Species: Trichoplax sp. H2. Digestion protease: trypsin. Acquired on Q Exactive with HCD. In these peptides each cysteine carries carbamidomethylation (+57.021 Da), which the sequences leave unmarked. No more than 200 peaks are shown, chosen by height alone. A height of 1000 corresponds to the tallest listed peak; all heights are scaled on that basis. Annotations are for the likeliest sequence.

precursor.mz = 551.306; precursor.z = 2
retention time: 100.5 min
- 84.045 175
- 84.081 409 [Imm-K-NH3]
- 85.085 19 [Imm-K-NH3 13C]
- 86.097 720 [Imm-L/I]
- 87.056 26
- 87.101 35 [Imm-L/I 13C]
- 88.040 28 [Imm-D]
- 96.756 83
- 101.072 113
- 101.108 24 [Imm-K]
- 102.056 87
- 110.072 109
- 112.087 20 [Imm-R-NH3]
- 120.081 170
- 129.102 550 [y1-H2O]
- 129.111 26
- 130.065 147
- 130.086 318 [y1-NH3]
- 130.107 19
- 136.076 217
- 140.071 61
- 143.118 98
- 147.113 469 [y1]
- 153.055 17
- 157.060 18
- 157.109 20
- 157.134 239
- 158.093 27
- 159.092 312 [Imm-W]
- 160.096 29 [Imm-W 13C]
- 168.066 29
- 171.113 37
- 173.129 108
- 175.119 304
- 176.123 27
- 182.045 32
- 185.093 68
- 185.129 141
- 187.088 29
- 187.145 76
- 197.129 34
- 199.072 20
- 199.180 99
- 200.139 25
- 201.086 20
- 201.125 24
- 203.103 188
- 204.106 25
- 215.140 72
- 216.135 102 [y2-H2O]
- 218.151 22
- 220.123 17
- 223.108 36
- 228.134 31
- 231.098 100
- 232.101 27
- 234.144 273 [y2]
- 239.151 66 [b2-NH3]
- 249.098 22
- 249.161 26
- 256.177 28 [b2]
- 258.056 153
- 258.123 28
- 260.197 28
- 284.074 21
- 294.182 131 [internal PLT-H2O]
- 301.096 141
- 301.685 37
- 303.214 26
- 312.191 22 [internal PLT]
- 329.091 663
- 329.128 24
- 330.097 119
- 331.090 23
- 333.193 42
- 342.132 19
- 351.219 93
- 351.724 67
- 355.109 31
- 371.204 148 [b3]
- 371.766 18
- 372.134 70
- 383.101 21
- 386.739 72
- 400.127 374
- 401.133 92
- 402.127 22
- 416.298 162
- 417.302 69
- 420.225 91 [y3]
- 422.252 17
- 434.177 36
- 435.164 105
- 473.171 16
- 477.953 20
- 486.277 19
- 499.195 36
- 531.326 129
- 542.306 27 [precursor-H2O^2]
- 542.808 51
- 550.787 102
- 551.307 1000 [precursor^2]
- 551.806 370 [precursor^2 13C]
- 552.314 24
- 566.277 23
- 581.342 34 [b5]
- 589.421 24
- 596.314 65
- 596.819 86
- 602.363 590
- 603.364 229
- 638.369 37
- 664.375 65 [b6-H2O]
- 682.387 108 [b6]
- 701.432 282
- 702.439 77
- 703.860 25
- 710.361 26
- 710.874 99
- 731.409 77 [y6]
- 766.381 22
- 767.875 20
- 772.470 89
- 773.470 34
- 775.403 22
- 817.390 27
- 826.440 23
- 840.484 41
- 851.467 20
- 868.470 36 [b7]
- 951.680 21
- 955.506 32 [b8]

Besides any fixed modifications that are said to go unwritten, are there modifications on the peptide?
No reportable modification.

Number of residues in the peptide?
Peptide length = 9 residues.

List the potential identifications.
VRDPLTWSK, very high